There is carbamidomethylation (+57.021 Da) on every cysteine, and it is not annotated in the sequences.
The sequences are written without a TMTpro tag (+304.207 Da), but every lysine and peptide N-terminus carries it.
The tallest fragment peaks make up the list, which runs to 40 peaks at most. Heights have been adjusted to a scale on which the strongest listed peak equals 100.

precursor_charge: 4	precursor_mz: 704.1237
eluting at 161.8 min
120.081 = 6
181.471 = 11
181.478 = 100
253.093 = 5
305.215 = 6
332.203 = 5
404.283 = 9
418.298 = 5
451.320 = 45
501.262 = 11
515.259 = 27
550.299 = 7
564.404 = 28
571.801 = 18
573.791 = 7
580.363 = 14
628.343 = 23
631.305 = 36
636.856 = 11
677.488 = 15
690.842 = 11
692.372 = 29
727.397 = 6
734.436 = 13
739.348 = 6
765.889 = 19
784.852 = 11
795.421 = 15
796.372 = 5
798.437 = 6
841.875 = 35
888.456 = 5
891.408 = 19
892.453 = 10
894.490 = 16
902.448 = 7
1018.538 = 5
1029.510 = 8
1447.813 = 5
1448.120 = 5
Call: VFEDVHDDFCNVQNILLK
ID confidence: 0.99
PTMs: only the fixed ones
Molecular formula: C114[13C]14H199N27[15N]4O37S
Error: -2.1 ppm
Backbone bonds with an ion: 11 of 17
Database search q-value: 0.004
From protein: Intron Large complex component GCFC2 (Gcfc2, Q8BKT3)
Organism: Mus musculus
Neutral mass: 2812.466 Da
Peak identities: 451.320 = y1, 564.404 = y2, 677.488 = y3, 404.283 = b1, 795.421 = b4, 894.490 = b5, 573.791 = b7^2, 631.305 = b8^2, 784.852 = b10^2, 841.875 = b11^2, 891.408 = b12^2, 120.081 = imm(F), 305.215 = cleaved tag

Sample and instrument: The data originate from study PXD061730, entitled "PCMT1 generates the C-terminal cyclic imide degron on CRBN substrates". Species listed for the study: Homo sapiens and Mus musculus. The sample: run type: fraction series; material: hippocampus; tmt channels: wild type and Crbn knockout mice (4 each); fraction: 14. For digestion, trypsin was used. Instrument: Orbitrap Eclipse (fragmentation by HCD).